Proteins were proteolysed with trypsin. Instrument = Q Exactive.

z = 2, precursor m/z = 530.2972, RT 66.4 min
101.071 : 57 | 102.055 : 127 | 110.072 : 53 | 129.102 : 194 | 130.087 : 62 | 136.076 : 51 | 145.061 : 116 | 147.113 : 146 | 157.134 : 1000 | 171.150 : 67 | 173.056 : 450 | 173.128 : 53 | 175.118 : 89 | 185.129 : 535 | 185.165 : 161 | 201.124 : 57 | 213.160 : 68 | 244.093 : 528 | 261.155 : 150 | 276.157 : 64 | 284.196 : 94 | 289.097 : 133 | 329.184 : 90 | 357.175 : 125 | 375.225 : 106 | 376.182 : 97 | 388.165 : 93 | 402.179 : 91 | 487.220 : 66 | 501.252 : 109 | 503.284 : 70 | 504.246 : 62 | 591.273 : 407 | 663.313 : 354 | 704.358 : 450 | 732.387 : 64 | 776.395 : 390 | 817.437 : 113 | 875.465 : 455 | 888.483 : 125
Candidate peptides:
1. AIVLC[Carbamidomethyl]QVEK | 99%
Elemental formula: C46H82N12O14S
Theoretical neutral mass: 1058.5794 Da
Share of listed intensity explained: 59%
Bond coverage: 7 of 8
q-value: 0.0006
Precursor neutral mass: 1058.580 Da
Residues whose order the peaks leave open: A1-I2
Marked peaks:
101.071 : 57 Q immonium | 102.055 : 127 E immonium | 110.072 : 53 ? | 129.102 : 194 y1-H2O | 130.087 : 62 y1-NH3 | 136.076 : 51 ? | 145.061 : 116 ? | 147.113 : 146 y1 | 157.134 : 1000 a2 | 171.150 : 67 ? | 173.056 : 450 ? | 173.128 : 53 ? | 175.118 : 89 ? | 185.129 : 535 b2 | 185.165 : 161 internal-IV-CO | 201.124 : 57 ? | 213.160 : 68 internal-IV | 244.093 : 528 ? | 261.155 : 150 ? | 276.157 : 64 y2 | 284.196 : 94 b3 | 289.097 : 133 internal-C[Carbamidomethyl]Q | 329.184 : 90 ? | 357.175 : 125 internal-QVE | 375.225 : 106 y3 | 376.182 : 97 ? | 388.165 : 93 internal-C[Carbamidomethyl]QV | 402.179 : 91 internal-LC[Carbamidomethyl]Q | 487.220 : 66 ? | 501.252 : 109 internal-VLC[Carbamidomethyl]Q | 503.284 : 70 y4 | 504.246 : 62 ? | 591.273 : 407 ? | 663.313 : 354 y5 | 704.358 : 450 ? | 732.387 : 64 ? | 776.395 : 390 y6 | 817.437 : 113 ? | 875.465 : 455 y7 | 888.483 : 125 ?